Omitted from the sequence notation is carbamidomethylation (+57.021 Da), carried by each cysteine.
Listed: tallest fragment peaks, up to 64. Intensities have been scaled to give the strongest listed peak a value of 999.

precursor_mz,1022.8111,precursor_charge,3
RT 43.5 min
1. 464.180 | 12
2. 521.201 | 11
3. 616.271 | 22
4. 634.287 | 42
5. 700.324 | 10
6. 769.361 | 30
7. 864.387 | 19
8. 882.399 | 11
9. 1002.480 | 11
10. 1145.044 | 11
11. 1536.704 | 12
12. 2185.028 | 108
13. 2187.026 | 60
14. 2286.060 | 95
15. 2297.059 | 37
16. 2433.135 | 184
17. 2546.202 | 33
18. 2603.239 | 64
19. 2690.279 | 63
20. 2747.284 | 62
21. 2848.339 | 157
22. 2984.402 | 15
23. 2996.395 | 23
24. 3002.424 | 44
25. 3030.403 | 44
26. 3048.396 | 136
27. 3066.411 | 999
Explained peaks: 700.324 y13^2, 1536.704 y14 +H, 2185.028 y20, 2286.060 y21 +T, 2433.135 y22 +F, 2546.202 y23 +I, 2603.239 y24 +G, 2690.279 y25 +S, 2747.284 y26 +G, 2848.339 y27 +T, 464.180 b5, 521.201 b6 +G, 634.287 b7 +I, 882.399 b9 +FT, 2297.059 b21, 616.271 b7-H2O, 864.387 b9-H2O, 3066.411 precursor
Match: AM(ox)TGSGIFTPSTSIYHHAFHHPGGPEEGK
Reliability: 0.90
Competing matches: none
Modifications: oxidation on M2
Precursor mass error: +0.8 ppm
Explained intensity: 84%
Bonds covered: 11 of 28
Protein: Biotinidase (LOC115173883, A0A674CHU7)

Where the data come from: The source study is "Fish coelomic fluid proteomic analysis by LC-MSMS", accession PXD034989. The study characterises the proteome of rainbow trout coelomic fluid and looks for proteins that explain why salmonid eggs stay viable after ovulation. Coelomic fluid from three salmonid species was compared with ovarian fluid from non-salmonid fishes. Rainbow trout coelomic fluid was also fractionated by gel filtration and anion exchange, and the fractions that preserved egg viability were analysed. Digestion enzyme: trypsin. The data come from timsTOF Pro.